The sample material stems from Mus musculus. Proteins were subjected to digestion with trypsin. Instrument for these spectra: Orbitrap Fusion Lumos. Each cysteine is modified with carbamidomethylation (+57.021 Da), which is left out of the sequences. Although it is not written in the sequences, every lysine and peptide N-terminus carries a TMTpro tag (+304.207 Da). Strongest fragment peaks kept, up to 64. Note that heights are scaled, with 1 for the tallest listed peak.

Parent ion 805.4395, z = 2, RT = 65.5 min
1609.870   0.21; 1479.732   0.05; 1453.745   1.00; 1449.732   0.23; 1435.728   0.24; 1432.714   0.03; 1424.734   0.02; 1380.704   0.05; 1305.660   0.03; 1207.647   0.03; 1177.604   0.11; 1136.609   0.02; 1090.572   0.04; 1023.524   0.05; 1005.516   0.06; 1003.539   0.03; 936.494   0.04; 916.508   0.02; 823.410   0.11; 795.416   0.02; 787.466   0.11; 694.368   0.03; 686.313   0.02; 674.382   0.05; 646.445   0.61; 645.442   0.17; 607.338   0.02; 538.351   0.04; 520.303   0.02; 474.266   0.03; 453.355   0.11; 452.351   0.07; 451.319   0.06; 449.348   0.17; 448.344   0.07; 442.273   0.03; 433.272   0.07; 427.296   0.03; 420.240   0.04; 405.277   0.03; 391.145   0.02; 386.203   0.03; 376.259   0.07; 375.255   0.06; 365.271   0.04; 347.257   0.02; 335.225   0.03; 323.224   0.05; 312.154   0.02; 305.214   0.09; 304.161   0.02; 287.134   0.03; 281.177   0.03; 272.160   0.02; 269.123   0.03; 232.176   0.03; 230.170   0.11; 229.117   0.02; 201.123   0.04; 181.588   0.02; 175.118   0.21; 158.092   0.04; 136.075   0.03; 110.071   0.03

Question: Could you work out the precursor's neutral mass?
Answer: Using (m/z − 1.00728) × 2, the mass is 1608.864 Da.

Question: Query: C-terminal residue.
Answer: Arginine, i.e. R.

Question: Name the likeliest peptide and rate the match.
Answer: QSSSEISLAVER (0.99)

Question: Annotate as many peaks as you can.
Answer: y1-NH3 (158.092); y1 (175.118); SLA internal (272.160); y2-NH3 (287.134); y2 (304.161); tag ion (305.214); y3-NH3 (386.203); SSSE internal (391.145); a1 (405.277); b1 (433.272); y4 (474.266); b2 (520.303); b3 (607.338); y6 (674.382); b4 (694.368); y7 (787.466); a5 (795.416); b5 (823.410); y8 (916.508); b6 (936.494); y9 (1003.539); b7-H2O (1005.516); b7 (1023.524); y10 (1090.572); b8 (1136.609); y11 (1177.604); b9 (1207.647); parent (1609.870)

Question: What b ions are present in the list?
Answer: b1, b2, b3, b4, b5, b6, b7, b8 and b9.

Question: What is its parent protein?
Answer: Protein PRRC2A (Prrc2a, Q7TSC1), residues 453 to 464.

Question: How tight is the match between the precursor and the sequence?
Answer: Calculated m/z: 805.4395; error: +0.1 ppm.

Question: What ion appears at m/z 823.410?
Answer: You are looking at b5 at m/z 823.410, which corresponds to the first 5 residues (QSSSE), charge 1+.